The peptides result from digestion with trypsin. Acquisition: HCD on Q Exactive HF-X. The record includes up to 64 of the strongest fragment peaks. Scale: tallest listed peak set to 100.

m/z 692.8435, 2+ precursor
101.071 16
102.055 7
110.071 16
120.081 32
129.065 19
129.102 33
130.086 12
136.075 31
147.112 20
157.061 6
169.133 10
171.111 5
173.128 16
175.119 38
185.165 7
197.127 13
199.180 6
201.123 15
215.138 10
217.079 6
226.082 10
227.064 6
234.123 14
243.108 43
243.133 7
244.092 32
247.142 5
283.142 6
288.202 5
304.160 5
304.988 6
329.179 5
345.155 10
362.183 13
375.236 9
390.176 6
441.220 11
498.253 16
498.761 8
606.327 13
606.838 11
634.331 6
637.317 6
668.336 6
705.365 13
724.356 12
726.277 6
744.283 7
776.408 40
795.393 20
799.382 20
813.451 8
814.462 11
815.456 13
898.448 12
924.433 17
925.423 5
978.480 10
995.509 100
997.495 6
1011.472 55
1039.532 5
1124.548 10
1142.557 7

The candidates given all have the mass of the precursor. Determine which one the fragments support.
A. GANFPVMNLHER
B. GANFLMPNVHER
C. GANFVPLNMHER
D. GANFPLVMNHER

(A)
Series b and y, matched ions: 12 for A, 9 for B, 10 for C and 10 for D.

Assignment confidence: very high
Ions assigned:
* 101.071 = a2
* 102.055 = immonium E
* 110.071 = immonium H
* 120.081 = immonium F
* 129.065 = b2
* 175.119 = y1
* 226.082 = b3-NH3
* 243.108 = b3
* 304.160 = y2
* 345.155 = int. VMN
* 362.183 = a4
* 390.176 = b4
* 441.220 = y3
* 498.253 = y8++
* 668.336 = y5
* 799.382 = y6
* 898.448 = y7
* 978.480 = y8-NH3
* 995.509 = y8
* 1124.548 = y9-H2O
* 1142.557 = y9